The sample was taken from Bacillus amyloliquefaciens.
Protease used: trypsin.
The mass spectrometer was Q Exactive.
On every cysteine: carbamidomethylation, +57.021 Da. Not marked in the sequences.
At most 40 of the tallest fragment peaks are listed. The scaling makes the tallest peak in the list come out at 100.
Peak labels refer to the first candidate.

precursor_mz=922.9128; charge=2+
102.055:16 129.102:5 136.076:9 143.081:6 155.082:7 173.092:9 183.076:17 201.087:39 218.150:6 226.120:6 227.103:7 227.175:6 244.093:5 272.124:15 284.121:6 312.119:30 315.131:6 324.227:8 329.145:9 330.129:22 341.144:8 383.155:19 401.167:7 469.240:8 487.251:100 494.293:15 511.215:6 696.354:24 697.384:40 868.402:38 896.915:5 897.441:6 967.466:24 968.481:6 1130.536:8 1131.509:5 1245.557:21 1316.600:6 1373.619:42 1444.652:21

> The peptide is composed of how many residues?
Residue count: 18.

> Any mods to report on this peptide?
No modification to report.

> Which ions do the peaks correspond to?
y2 = 218.150, y4 = 494.293, y6 = 696.354, y8 = 868.402, y9 = 967.466, y10 = 1130.536, y11 = 1245.557, y12 = 1316.600, y13 = 1373.619, y14 = 1444.652, b2 = 201.087, b3 = 330.129, b4 = 401.167, y1-H2O = 129.102, b2-H2O = 183.076, b3-H2O = 312.119, b4-H2O = 383.155, b6-H2O = 511.215, a1 = 102.055, a2 = 173.092, internal-AA = 143.081, internal-GAD = 244.093, internal-AEA = 272.124, internal-AGAD = 315.131, internal-EAAG = 329.145, imm(Y) = 136.076

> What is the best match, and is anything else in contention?
1. EAEAAGADYVGDSDYIAK [almost certain, 99%]

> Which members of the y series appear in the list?
y2, y4, y6, y8, y9, y10, y11, y12, y13 and y14.

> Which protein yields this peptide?
Large ribosomal subunit protein uL1 (rplA, A0A9Q3LHN3), residues 86 to 103.

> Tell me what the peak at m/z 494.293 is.
m/z 494.293, ion y4, the last 4 residues (YIAK), charge 1+.

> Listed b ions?
b2, b3 and b4.